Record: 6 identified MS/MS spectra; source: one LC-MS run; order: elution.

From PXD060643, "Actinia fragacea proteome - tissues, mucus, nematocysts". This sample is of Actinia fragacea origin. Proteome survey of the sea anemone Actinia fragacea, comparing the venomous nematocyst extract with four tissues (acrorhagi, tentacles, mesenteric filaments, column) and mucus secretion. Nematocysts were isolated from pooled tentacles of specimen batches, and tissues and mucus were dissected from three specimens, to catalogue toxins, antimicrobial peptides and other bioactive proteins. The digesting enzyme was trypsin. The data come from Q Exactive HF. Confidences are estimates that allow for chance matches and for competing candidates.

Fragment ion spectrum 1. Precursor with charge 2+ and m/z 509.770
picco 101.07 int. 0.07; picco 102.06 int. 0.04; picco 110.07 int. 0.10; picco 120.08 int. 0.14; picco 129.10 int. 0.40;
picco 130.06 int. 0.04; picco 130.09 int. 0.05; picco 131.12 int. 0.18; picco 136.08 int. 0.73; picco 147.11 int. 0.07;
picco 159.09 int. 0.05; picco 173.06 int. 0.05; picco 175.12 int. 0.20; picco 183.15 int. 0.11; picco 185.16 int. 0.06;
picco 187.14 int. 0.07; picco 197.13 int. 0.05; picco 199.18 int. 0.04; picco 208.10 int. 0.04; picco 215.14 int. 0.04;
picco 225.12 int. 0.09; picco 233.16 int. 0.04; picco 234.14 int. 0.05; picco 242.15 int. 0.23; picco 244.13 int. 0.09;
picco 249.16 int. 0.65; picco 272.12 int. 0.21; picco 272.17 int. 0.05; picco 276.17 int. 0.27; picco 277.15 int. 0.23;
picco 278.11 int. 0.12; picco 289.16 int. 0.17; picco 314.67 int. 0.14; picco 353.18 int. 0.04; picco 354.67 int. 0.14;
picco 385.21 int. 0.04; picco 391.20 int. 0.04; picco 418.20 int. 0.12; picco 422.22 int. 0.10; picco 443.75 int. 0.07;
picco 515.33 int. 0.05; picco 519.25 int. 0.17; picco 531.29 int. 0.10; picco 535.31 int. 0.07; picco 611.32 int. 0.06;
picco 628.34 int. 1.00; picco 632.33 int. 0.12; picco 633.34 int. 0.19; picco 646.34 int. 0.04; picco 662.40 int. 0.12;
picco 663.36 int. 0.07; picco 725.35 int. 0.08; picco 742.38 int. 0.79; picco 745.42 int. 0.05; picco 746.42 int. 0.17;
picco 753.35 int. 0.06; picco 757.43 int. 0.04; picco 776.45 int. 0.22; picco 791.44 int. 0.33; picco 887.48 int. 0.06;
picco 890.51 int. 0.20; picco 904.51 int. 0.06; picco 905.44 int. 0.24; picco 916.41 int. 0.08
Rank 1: IYNPIENR
Certainty: 0.99
Competing matches: none close
Modifications: none | Molecular formula: C45H71N13O14 | Intensity explained: 48% | Bonds covered: 7 of 7 | Observed mass: 1017.525 Da
Explained peaks: immonium E (102.06), immonium Y (136.08), y(1) (175.12), a(2) (249.16), b(2) (277.15), int. YN (278.11), y(2) (289.16), y(5)++ (314.67), b(3) (391.20), y(3) (418.20), y(4) (531.29), y(5)-NH3 (611.32), y(5) (628.34), y(6)-NH3 (725.35), y(6) (742.38), y(7) (905.44)
Another precursor seems to contribute: DGVILGADTR (2+, m/z 508.77): b(2) (173.06), b(3) (272.12), y(2) (276.17), b(4) (385.21), y(5) (519.25), y(6) (632.33), y(7) (745.42)

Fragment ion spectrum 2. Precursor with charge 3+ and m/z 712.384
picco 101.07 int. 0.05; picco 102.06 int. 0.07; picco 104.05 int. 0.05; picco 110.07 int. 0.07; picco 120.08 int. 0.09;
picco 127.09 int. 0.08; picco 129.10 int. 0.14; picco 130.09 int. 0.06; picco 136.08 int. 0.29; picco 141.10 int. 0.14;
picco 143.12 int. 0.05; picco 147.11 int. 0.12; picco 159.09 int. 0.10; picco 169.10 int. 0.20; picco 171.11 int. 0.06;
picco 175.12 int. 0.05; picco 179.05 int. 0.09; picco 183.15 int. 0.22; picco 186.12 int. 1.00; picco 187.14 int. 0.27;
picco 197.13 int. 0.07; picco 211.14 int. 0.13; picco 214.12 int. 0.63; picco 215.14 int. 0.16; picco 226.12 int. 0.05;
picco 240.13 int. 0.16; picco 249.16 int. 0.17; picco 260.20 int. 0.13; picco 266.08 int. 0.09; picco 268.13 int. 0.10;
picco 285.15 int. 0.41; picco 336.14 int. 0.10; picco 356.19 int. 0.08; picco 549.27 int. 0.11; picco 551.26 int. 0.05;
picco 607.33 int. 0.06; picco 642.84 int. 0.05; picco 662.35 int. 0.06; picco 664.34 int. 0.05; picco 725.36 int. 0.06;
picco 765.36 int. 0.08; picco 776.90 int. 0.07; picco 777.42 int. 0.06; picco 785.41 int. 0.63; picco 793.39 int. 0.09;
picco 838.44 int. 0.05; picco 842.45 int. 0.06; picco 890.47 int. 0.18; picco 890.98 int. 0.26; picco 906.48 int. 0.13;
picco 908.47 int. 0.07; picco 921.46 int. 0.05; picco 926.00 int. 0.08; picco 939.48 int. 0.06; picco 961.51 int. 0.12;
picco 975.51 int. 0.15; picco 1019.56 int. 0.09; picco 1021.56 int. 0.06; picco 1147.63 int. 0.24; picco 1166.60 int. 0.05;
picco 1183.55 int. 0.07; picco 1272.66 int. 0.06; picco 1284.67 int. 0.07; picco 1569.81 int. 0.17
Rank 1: NVAAPLPSTHQILMIC(cam)ELK
Certainty: 0.99
Competing matches: none close
Modifications: carbamidomethylation on C16 | Molecular formula: C94H159N25O27S2 | Intensity explained: 69% | Bonds covered: 12 of 18 | Observed mass: 2134.130 Da
Explained peaks: immonium Q (101.07), immonium E (102.06), immonium M (104.05), immonium H (110.07), y(1)-H2O (129.10), y(1)-NH3 (130.09), int. AP-CO (141.10), int. VA-CO (143.12), y(1) (147.11), int. AP (169.10), int. VA (171.11), int. PL-CO (183.15), a(2) (186.12), int. PL (211.14), b(2) (214.12), int. AAP (240.13), y(2) (260.20), b(3)-NH3 (268.13), b(3) (285.15), b(4) (356.19), y(4) (549.27), int. PSTHQ (551.26), y(10)++ (642.84), y(5) (662.35), int. PSTHQI (664.34), y(13)-NH3++ (776.90), y(13)++ (785.41), y(6) (793.39), y(15)++ (890.47), y(15)++ M+1 (890.98), y(7) (906.48), y(16)++ (926.00), y(17)++ (961.51), y(8) (1019.56), y(10) (1284.67), y(13) (1569.81)

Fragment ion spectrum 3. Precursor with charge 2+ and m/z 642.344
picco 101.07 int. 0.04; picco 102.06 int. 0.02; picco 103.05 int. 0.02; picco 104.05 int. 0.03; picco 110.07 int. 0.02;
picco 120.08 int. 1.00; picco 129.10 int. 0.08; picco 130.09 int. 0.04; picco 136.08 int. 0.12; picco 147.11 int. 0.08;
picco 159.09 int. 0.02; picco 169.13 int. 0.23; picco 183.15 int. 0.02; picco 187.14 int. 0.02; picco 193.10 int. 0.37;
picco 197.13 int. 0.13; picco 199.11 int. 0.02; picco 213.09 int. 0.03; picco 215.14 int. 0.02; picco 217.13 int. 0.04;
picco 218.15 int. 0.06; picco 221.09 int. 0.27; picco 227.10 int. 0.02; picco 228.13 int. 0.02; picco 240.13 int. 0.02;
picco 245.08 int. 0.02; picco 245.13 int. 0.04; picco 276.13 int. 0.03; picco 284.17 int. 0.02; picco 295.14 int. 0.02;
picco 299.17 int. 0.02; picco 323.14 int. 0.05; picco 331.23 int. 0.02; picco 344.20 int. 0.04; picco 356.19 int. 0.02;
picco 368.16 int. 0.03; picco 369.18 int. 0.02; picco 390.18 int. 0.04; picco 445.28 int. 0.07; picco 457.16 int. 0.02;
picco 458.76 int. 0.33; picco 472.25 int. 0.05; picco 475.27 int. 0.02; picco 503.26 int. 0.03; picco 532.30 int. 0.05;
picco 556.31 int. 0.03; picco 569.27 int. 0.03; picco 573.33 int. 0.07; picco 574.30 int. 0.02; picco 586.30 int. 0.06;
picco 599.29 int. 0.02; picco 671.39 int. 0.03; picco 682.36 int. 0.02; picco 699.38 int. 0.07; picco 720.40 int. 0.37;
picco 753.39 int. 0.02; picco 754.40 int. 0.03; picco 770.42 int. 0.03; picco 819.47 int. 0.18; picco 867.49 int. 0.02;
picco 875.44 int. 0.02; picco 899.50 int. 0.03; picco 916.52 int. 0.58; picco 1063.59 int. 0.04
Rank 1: GYFPVFQNLAK
Certainty: 0.99
Competing matches: none close
Modifications: none | Molecular formula: C63H90N14O15 | Intensity explained: 88% | Bonds covered: 9 of 10 | Observed mass: 1282.673 Da
Explained peaks: immonium Q (101.07), immonium F (120.08), y(1)-H2O (129.10), y(1)-NH3 (130.09), immonium Y (136.08), y(1) (147.11), int. PV-CO (169.13), a(2) (193.10), int. PV (197.13), int. FP-CO (217.13), y(2) (218.15), b(2) (221.09), int. NL (228.13), int. FP (245.13), int. FQ (276.13), int. NLA (299.17), y(3) (331.23), int. FPV (344.20), int. QNL (356.19), b(3) (368.16), int. FQN (390.18), y(4) (445.28), y(8)++ (458.76), int. PVFQ (472.25), int. FQNL (503.26), y(9)++ (532.30), y(5)-NH3 (556.31), y(5) (573.33), int. PVFQN (586.30), int. PVFQNL (699.38), y(6) (720.40), y(7) (819.47), y(8)-NH3 (899.50), y(8) (916.52), y(9) (1063.59)

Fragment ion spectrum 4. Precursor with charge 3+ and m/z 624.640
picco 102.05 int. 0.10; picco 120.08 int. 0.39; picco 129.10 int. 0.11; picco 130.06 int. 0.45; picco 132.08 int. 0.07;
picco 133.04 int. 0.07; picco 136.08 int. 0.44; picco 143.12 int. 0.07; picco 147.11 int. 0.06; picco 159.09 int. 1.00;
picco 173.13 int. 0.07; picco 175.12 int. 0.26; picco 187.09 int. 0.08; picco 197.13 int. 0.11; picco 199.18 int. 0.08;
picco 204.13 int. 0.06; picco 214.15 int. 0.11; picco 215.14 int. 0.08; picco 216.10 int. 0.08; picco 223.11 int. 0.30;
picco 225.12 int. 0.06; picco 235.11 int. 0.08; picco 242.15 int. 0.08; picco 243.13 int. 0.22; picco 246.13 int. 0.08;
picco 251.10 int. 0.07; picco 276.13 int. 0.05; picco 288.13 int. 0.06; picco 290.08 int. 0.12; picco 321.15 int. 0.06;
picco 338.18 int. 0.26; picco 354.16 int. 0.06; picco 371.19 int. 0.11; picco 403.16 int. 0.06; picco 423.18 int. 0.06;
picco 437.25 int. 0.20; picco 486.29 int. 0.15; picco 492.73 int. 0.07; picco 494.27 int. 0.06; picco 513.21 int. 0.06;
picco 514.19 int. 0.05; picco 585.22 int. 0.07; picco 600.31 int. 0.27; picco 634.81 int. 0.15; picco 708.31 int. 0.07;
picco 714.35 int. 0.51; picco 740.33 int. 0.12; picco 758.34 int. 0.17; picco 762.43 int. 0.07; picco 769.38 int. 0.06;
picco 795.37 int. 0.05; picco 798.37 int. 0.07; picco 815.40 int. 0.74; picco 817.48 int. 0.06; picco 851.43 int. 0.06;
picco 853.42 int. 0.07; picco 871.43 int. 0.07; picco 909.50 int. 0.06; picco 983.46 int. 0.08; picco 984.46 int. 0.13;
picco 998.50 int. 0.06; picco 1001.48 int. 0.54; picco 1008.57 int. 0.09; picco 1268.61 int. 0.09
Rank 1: QLEC(cam)IGGIWTNYVYR
Certainty: 0.99
Competing matches: none close
Modifications: carbamidomethylation on C4 | Molecular formula: C85H126N22O24S | Intensity explained: 66% | Bonds covered: 10 of 14 | Observed mass: 1870.898 Da
Explained peaks: immonium E (102.05), immonium C(cam) (133.04), immonium Y (136.08), immonium W (159.09), y(1) (175.12), a(2) (214.15), int. LE-CO (215.14), int. TN (216.10), b(2)-NH3 (225.12), b(2) (242.15), int. LE (243.13), int. WT (288.13), int. EC(cam) (290.08), y(2)-NH3 (321.15), y(2) (338.18), b(3)-NH3 (354.16), b(3) (371.19), int. LEC(cam) (403.16), y(3) (437.25), y(7)-NH3++ (492.73), b(4)-H2O (513.21), b(4)-NH3 (514.19), y(4) (600.31), y(5) (714.35), b(7)-H2O (740.33), b(7) (758.34), y(6)-NH3 (798.37), y(6) (815.40), b(8)-H2O (853.42), b(8) (871.43), y(7)-H2O (983.46), y(7)-NH3 (984.46), y(7) (1001.48)

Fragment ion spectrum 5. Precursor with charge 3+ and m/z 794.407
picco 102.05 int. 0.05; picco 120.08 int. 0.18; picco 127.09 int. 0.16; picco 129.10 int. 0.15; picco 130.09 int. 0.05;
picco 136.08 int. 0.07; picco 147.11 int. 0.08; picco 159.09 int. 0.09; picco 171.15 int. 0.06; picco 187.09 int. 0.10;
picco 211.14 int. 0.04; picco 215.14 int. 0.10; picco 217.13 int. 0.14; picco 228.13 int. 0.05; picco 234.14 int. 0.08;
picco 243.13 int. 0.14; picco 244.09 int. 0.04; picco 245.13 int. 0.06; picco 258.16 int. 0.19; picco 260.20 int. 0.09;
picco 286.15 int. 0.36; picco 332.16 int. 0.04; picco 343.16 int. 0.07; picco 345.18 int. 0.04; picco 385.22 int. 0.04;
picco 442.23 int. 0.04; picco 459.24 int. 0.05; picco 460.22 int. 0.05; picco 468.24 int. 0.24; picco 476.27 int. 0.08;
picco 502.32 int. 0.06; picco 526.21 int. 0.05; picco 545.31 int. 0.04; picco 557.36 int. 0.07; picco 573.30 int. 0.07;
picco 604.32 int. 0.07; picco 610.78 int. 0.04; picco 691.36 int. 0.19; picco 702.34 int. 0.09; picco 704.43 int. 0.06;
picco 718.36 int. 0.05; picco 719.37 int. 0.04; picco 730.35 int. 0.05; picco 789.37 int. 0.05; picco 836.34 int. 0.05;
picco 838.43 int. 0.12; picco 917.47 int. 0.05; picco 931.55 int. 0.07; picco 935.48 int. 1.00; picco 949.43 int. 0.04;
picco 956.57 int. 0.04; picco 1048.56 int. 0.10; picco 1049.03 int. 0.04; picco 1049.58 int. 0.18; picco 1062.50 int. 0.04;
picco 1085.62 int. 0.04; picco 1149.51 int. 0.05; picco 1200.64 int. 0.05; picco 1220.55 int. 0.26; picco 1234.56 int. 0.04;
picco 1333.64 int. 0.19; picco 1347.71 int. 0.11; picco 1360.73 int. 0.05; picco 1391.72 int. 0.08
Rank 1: VWVDDYDKGAAIIPFSGALESK
Certainty: 0.99
Competing matches: none close
Modifications: none | Molecular formula: C110H165N25O34 | Intensity explained: 69% | Bonds covered: 13 of 21 | Observed mass: 2380.199 Da
Explained peaks: immonium E (102.05), immonium F (120.08), y(1)-H2O (129.10), y(1)-NH3 (130.09), immonium Y (136.08), y(1) (147.11), immonium W (159.09), int. IP (211.14), int. LE-CO (215.14), int. PF-CO (217.13), y(2) (234.14), int. LE (243.13), int. PF (245.13), a(2) (258.16), b(2) (286.15), int. PFS (332.16), y(3)-H2O (345.18), b(3) (385.22), int. PFSGA (460.22), y(9)++ (468.24), y(4) (476.27), int. PFSGAL (573.30), y(6) (604.32), b(11)++ (610.78), y(7) (691.36), y(8) (838.43), y(9)-H2O (917.47), y(9) (935.48), y(10) (1048.56), b(10) (1149.51), b(11) (1220.55), b(12) (1333.64), y(14) (1360.73)

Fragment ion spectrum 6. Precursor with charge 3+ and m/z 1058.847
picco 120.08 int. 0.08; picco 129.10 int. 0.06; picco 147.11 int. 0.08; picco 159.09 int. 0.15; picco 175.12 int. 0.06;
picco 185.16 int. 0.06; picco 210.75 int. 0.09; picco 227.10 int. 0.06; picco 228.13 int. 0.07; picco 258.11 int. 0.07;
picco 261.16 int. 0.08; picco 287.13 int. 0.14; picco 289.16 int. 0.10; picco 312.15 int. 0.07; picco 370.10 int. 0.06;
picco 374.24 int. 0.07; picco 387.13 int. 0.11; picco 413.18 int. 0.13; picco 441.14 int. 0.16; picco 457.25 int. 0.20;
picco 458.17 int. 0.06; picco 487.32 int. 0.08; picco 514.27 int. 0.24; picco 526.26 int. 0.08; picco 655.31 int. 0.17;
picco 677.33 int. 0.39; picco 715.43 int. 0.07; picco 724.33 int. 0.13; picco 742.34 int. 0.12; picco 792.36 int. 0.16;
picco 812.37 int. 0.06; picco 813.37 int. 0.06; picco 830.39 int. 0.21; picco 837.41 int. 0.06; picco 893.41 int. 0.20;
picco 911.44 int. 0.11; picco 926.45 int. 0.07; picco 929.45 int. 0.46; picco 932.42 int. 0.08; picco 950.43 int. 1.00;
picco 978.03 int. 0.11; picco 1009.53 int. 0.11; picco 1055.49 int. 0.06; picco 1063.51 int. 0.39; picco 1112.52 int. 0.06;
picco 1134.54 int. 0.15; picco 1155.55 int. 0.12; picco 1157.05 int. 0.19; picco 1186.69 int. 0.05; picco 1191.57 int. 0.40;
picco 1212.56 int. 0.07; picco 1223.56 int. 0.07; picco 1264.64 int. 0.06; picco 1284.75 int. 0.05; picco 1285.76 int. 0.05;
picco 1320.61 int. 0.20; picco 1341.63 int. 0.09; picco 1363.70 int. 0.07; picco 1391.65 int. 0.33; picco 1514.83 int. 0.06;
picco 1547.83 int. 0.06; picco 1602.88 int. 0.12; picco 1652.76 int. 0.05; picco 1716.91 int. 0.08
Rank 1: VLSDASQEVPEWLESIAEGAIGTDYGPAGGR
Certainty: 0.99
Competing matches: none close
Modifications: none | Molecular formula: C138H212N36O50 | Intensity explained: 69% | Bonds covered: 17 of 30 | Observed mass: 3173.519 Da
Explained peaks: immonium W (159.09), y(1) (175.12), a(2) (185.16), int. PE (227.10), int. QE (258.11), int. ASQ (287.13), y(3) (289.16), int. PEW (413.18), y(5) (457.25), y(6) (514.27), int. PEWL (526.26), int. PEWLE (655.31), y(7) (677.33), int. PEWLES (742.34), y(8) (792.36), b(8)-H2O (812.37), b(8)-NH3 (813.37), b(8) (830.39), y(9) (893.41), b(9)-H2O (911.44), b(9) (929.45), y(10)-H2O (932.42), y(10) (950.43), y(11) (1063.51), y(12) (1134.54), b(11) (1155.55), y(13) (1191.57), y(14) (1320.61), b(12) (1341.63), y(15) (1391.65), b(15)-H2O (1652.76)